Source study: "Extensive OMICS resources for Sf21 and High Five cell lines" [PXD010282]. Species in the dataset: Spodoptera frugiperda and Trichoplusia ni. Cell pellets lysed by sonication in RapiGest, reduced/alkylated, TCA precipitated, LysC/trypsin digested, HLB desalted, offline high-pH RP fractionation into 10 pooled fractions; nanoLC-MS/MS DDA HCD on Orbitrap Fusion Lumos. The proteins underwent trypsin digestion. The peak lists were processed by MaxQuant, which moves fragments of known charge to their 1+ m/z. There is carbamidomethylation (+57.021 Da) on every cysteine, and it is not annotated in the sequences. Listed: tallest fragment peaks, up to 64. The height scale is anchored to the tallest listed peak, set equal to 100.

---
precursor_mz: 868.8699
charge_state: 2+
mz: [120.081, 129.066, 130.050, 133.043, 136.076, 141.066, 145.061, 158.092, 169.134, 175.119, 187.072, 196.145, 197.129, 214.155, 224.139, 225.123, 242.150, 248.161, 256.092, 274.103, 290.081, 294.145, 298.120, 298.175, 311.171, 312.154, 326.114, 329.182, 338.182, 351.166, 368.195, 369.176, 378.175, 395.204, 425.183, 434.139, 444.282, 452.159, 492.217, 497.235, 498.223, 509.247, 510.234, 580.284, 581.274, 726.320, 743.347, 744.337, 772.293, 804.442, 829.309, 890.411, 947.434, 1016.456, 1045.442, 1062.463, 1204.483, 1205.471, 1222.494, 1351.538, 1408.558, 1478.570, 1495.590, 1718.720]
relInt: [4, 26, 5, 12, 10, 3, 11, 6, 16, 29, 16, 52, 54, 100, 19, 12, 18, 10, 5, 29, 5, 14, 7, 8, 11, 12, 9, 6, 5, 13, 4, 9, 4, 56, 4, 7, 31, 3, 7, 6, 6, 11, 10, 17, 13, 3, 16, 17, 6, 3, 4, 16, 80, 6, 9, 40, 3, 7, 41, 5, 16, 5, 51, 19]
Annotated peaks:
* 175.119 = y1+ +R
* 338.182 = y2+ +Y
* 395.204 = y3+ +G
* 509.247 = y4+ +N
* 580.284 = y5+ +A
* 743.347 = y6+ +Y
* 890.411 = y7+ +F
* 947.434 = y8+ +G
* 1062.463 = y9+ +N(deam)
* 1222.494 = y10+ +C
* 1351.538 = y11+ +E
* 1408.558 = y12+ +G
* 1495.590 = y13+ +S
* 242.150 = b2+ +QI
* 329.182 = b3+ +S
* 158.092 = y1-NH3+
* 378.175 = y3-NH3+
* 492.217 = y4-NH3+
* 726.320 = y6-NH3+
* 1045.442 = y9-NH3+
* 1205.471 = y10-NH3+
* 1478.570 = y13-NH3+
* 224.139 = b2-H2O+
* 225.123 = b2-NH3+
* 311.171 = b3-H2O+
* 312.154 = b3-NH3+
* 368.195 = b4-H2O+
* 369.176 = b4-NH3+
* 497.235 = b5-H2O+
* 498.223 = b5-NH3+
* 772.293 = b7-H2O+
* 829.309 = b8-H2O+
* 214.155 = a2+
* 145.061 = internal SG
* 187.072 = internal GE
* 256.092 = internal SGE-H2O
* 274.103 = internal SGE
* 290.081 = internal EC
* 120.081 = Imm-F
* 133.043 = Imm-C(cam)
* 136.076 = Imm-Y
Proposed sequence: QISGECN(deam)GFYANGYR
How sure: 0.99
Other possibilities: none found
Mods: deamidation on N7
Intensity explained: 68%
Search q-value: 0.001
Observed mass: 1735.725 Da
Order taken from the database: Q1-I2